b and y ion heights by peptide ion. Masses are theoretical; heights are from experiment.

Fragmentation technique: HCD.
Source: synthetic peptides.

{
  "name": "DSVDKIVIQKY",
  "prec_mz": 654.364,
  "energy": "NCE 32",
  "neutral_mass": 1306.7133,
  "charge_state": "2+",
  "peak_mz": [182.081, 203.066, 302.135, 310.176, 417.162, 438.235, 545.257, 551.319, 553.334, 596.850, 650.387, 658.341, 757.409, 763.471, 870.493, 891.566, 998.552, 1006.593, 1105.662],
  "int": [200, 374, 111, 922, 277, 135, 231, 199, 72, 61, 176, 782, 1000, 161, 444, 120, 174, 260, 85],
  "ann": ["y1", "b2", "b3", "y2", "b4", "y3", "b5", "y4", "y9²⁺", "y10²⁺", "y5", "b6", "b7", "y6", "b8", "y7", "b9", "y8", "y9"]
}

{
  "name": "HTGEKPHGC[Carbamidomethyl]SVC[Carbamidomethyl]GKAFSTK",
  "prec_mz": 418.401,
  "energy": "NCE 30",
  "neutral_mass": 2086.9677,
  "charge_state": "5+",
  "peak_mz": [147.113, 239.114, 248.160, 263.133, 282.140, 335.193, 369.711, 422.707, 425.178, 449.726, 480.224, 482.261, 499.260, 502.722, 512.575, 536.245, 542.776, 546.238, 553.298, 595.772, 651.302, 738.414],
  "int": [346, 373, 137, 78, 77, 204, 148, 136, 104, 1000, 83, 169, 114, 216, 80, 179, 95, 504, 339, 118, 73, 172],
  "ann": ["y1", "b2", "y2", "b7³⁺", "b8³⁺", "y3", "y7²⁺", "b8²⁺", "b4", "y8²⁺", "y13³⁺", "y4", "y9²⁺", "b9²⁺", "y14³⁺", "b15³⁺", "y10²⁺", "b10²⁺", "y5", "b11²⁺", "y12²⁺", "y7"]
}

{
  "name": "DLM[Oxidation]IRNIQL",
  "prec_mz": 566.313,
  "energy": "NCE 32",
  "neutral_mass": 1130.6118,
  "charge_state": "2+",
  "peak_mz": [132.102, 229.118, 260.160, 323.173, 376.154, 380.195, 436.737, 489.238, 643.389, 645.339, 756.473, 759.382, 872.466, 903.508, 1000.524],
  "int": [277, 355, 189, 46, 359, 195, 177, 26, 378, 219, 528, 961, 1000, 406, 285],
  "ann": ["y1", "b2", "y2", "b5²⁺", "b3", "b6²⁺", "b7²⁺", "b4", "y5", "b5", "y6", "b6", "b7", "y7", "b8"]
}

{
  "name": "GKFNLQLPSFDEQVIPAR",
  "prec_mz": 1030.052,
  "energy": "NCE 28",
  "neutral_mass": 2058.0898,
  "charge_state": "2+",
  "peak_mz": [175.119, 186.124, 333.192, 343.209, 447.235, 456.293, 555.361, 560.319, 683.420, 686.367, 688.378, 801.462, 812.462, 898.515, 927.489, 937.494, 985.547, 1001.541, 1074.558, 1132.615, 1161.590, 1247.642, 1258.643, 1371.727, 1499.785, 1603.812, 1612.869, 1716.896, 1726.912, 1873.981],
  "int": [29, 45, 33, 281, 36, 64, 14, 103, 31, 6, 73, 255, 99, 9, 35, 5, 6, 6, 21, 8, 46, 16, 1000, 226, 122, 17, 41, 43, 42, 8],
  "ann": ["y1", "b2", "b3", "y3", "b4", "y4", "y5", "b5", "y6", "y12²⁺", "b6", "b7", "y7", "b8", "y8", "y16²⁺", "b9", "y17²⁺", "y9", "b10", "y10", "b11", "y11", "y12", "y13", "b14", "y14", "b15", "y15", "y16"]
}

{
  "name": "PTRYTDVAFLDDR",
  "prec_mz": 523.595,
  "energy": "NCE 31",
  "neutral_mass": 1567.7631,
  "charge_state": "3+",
  "peak_mz": [175.119, 199.108, 259.632, 290.146, 310.164, 333.166, 355.209, 367.677, 368.685, 405.173, 417.211, 418.219, 452.730, 518.257, 526.256, 526.264, 619.320, 665.325, 685.839, 734.347, 736.362, 833.415, 835.431, 904.452, 950.458, 1051.505, 1051.521],
  "int": [178, 8, 31, 537, 28, 114, 20, 1000, 53, 478, 233, 15, 131, 725, 21, 21, 38, 922, 23, 799, 627, 420, 71, 469, 13, 87, 87],
  "ann": ["y1", "b2", "y4²⁺", "y2", "b5²⁺", "y5²⁺", "b3", "b6²⁺", "y6²⁺", "y3", "b7²⁺", "y7²⁺", "b8²⁺", "y4", "y9²⁺", "b9²⁺", "b5", "y5", "y11²⁺", "b6", "y6", "b7", "y7", "b8", "y8", "y9", "b9"]
}

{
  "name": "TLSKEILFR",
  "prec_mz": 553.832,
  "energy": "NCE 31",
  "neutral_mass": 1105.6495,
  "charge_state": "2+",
  "peak_mz": [175.119, 215.139, 302.171, 322.187, 403.250, 430.266, 435.271, 446.766, 503.308, 548.355, 559.309, 672.393, 677.398, 785.477, 805.493, 892.525, 1005.609],
  "int": [102, 312, 56, 71, 125, 23, 132, 598, 164, 248, 63, 31, 556, 21, 212, 1000, 16],
  "ann": ["y1", "b2", "b3", "y2", "y6²⁺", "b4", "y3", "y7²⁺", "y8²⁺", "y4", "b5", "b6", "y5", "b7", "y6", "y7", "y8"]
}

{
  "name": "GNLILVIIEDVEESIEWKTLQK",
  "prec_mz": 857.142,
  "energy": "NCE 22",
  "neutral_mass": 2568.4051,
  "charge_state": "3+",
  "peak_mz": [147.113, 172.072, 285.156, 398.240, 511.324, 610.392, 802.912, 867.433, 923.975, 980.517, 1030.052, 1086.594, 1143.136],
  "int": [112, 194, 427, 387, 246, 210, 156, 241, 260, 613, 752, 1000, 249],
  "ann": ["y1", "b2", "b3", "b4", "b5", "b6", "y13²⁺", "y14²⁺", "y15²⁺", "y16²⁺", "y17²⁺", "y18²⁺", "y19²⁺"]
}

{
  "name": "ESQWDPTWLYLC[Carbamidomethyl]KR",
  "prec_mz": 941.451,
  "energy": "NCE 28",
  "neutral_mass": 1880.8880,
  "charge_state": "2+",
  "peak_mz": [175.119, 345.140, 463.245, 531.220, 576.329, 618.832, 646.247, 676.345, 739.392, 769.385, 833.414, 844.347, 852.476, 876.930, 1030.427, 1038.555, 1139.603, 1143.510, 1236.656, 1351.683, 1537.762],
  "int": [73, 156, 122, 65, 107, 323, 180, 56, 172, 87, 64, 29, 162, 59, 43, 93, 52, 21, 1000, 252, 135],
  "ann": ["y1", "b3", "y3", "b4", "y4", "y9²⁺", "b5", "y10²⁺", "y5", "y11²⁺", "y12²⁺", "b7", "y6", "y13²⁺", "b8", "y7", "y8", "b9", "y9", "y10", "y11"]
}

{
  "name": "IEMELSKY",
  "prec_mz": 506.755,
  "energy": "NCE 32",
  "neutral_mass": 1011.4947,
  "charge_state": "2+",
  "peak_mz": [182.081, 243.134, 310.176, 374.174, 385.691, 397.208, 450.213, 503.217, 510.292, 639.335, 770.375, 899.418],
  "int": [367, 1000, 387, 200, 54, 454, 22, 107, 325, 251, 904, 667],
  "ann": ["y1", "b2", "y2", "b3", "y6²⁺", "y3", "y7²⁺", "b4", "y4", "y5", "y6", "y7"]
}

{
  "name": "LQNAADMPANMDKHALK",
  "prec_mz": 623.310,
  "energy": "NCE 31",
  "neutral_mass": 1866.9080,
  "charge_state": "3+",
  "peak_mz": [147.113, 242.150, 260.197, 331.234, 356.193, 468.293, 562.798, 596.388, 628.318, 685.831, 711.415, 721.350, 756.869, 804.867, 813.890, 842.455, 956.498, 1027.535, 1124.588, 1255.629, 1370.656],
  "int": [286, 728, 119, 107, 146, 203, 823, 148, 438, 200, 99, 418, 218, 52, 681, 119, 151, 174, 1000, 48, 42],
  "ann": ["y1", "b2", "y2", "y3", "b3", "y4", "y10²⁺", "y5", "y11²⁺", "y12²⁺", "y6", "y13²⁺", "y14²⁺", "b15²⁺", "y15²⁺", "y7", "y8", "y9", "y10", "y11", "y12"]
}

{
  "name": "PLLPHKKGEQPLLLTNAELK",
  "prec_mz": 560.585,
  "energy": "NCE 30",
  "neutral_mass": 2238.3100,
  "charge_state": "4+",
  "peak_mz": [147.113, 211.144, 260.197, 279.674, 324.228, 338.187, 343.721, 376.889, 389.239, 394.729, 407.769, 409.240, 421.281, 446.935, 451.271, 460.277, 484.629, 500.801, 522.324, 556.007, 564.830, 574.320, 613.356, 669.898, 675.367, 726.440, 782.982, 788.451, 890.528, 901.535, 1014.619, 1128.652],
  "int": [83, 468, 113, 39, 244, 40, 12, 126, 42, 58, 7, 1000, 8, 647, 18, 113, 408, 19, 53, 17, 505, 229, 65, 288, 629, 284, 60, 522, 9, 469, 21, 71],
  "ann": ["y1", "b2", "y2", "b5²⁺", "b3", "y6²⁺", "b6²⁺", "b10³⁺", "y3", "y7²⁺", "b7²⁺", "b11³⁺", "b4", "b12³⁺", "y8²⁺", "y4", "b13³⁺", "b9²⁺", "b14³⁺", "b15³⁺", "b10²⁺", "y5", "b11²⁺", "b12²⁺", "y6", "b13²⁺", "b14²⁺", "y7", "b16²⁺", "y8", "y9", "b10"]
}